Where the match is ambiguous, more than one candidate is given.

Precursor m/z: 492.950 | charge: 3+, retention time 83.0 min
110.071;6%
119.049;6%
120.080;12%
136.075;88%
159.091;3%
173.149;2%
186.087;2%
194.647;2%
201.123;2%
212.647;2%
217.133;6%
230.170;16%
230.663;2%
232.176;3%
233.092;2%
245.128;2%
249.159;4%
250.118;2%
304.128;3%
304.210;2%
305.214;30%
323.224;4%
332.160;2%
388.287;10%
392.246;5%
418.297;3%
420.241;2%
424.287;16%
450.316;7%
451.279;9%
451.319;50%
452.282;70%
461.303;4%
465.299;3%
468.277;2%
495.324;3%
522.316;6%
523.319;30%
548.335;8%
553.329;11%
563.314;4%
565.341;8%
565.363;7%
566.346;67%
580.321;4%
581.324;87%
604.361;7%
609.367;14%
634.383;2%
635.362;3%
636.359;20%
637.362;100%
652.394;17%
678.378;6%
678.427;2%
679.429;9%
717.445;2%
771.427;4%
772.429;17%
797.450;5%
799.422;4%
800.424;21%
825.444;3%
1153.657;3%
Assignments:
ion	m/z
y1	451.319
y2	565.363
y3	652.394
b1	452.282
b2	581.324
b3	678.378
b4	825.444
y2-NH3	548.335
y3-H2O	634.383
y3-NH3	635.362
b2-H2O	563.314
a1	424.287
a2	553.329
a4	797.450
int(PFS)	332.160
imm(F)	120.080
whole tag	305.214
Candidate: (tmtpro)-FEPFSNK(tmtpro)
How sure: secure
Modifications: a TMTpro tag on the N-terminus and a TMTpro tag on K7; Molecular formula: C57[13C]14H107N11[15N]4O18; Monoisotopic mass: 1475.8270 Da; Matched intensity: 39%; Backbone bonds with an ion: 6 of 6; From protein: Calreticulin (Calr, P14211); Protein positions: 81-87; Taxon: Mus musculus

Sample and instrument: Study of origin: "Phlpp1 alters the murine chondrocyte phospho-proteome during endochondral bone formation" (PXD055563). The specimen is from Mus musculus. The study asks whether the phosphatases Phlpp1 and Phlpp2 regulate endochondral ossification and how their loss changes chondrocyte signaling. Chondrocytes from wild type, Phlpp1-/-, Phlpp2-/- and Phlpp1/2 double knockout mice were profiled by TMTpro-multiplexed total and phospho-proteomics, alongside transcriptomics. Proteins were cut into peptides with trypsin. The data come from Orbitrap Fusion Lumos.